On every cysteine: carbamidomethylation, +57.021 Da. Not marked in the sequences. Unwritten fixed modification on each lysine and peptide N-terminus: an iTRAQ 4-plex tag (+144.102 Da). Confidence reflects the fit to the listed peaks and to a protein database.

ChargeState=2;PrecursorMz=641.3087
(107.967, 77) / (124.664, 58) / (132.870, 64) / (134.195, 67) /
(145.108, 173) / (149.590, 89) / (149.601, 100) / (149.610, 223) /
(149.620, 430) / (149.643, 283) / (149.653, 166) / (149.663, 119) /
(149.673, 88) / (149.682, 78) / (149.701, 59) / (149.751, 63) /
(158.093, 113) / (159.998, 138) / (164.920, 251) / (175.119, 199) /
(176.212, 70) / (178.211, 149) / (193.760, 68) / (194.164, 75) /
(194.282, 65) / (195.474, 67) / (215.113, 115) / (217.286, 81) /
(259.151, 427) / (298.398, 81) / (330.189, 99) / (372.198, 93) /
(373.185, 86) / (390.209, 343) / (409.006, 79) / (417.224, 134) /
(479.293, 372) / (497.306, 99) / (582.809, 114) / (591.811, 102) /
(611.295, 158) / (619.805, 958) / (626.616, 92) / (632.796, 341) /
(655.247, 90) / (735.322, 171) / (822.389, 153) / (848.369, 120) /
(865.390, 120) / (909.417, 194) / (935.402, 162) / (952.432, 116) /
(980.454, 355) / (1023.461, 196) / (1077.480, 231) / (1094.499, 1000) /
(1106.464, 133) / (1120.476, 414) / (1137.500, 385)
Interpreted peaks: y1 +R = 175.12, y4 +SAG = 390.21, y8 = 865.39, y9 +S = 952.43, y10 +A = 1023.46, b1 +N = 259.15, b2 +A = 330.19, b3 +S = 417.22, b6 +CGT = 735.32, y1-NH3 = 158.09, y2-NH3 = 215.11, y4-H2O = 372.20, y4-NH3 = 373.19, y8-NH3 = 848.37, y9-NH3 = 935.40, prec-NH3++ = 632.80, whole tag = 145.11
Candidate: NASCGTR[Deamidated]SAGR, probability 0.90
Mods: citrullination on R7
Theoretical neutral mass: 1280.6013 Da
Mass error: +1.2 ppm
Matched intensity: 27%
Bonds covered: 6 of 10
From protein: Protein transport protein Sec61 subunit beta (Sec61b, Q9CQS8)
Protein positions: 36-46
Organism: Mus musculus
Observed mass: 1280.603 Da

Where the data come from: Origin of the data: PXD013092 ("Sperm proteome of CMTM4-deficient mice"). The sample comes from Mus musculus. Experimental condition: material: sperm; itraq mix: Cmtm4 knockout and wild type. enzyme=trypsin. Mass spectrometer used: Q Exactive.